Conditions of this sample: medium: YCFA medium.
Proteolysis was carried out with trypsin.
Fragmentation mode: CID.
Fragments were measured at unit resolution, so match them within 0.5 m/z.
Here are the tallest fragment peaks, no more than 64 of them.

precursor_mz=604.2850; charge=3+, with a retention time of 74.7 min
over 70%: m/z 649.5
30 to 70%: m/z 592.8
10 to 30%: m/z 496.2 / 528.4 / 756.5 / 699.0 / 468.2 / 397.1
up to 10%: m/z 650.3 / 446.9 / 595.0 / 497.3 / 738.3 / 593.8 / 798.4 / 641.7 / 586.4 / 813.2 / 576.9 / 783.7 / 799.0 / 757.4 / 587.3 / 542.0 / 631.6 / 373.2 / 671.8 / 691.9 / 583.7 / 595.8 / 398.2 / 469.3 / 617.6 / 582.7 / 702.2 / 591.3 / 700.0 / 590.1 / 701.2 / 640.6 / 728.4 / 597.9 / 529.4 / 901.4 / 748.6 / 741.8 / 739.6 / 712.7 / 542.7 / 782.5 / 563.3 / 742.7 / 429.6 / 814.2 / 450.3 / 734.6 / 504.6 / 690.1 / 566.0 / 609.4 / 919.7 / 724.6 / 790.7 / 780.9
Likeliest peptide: EGLDVLEYFM[Oxidation]SAHGAR [0.99]
Mods: oxidation on M10
Chemical formula: C79H119N21O26S
Theoretical neutral mass: 1809.8356 Da
Error: -1.3 ppm
Share of listed intensity explained: 69%
Cleavages seen: 6 of 15
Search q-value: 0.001
Explained peaks:
373.2 y7^2
397.1 b4-H2O
398.2 b4-H2O+i
446.9 y8^2
496.2 b5-H2O
497.3 b5-H2O+i
528.4 y9^2
592.8 y10^2
649.5 y11^2
699.0 y12^2
738.3 b7-H2O
756.5 y13^2 or b7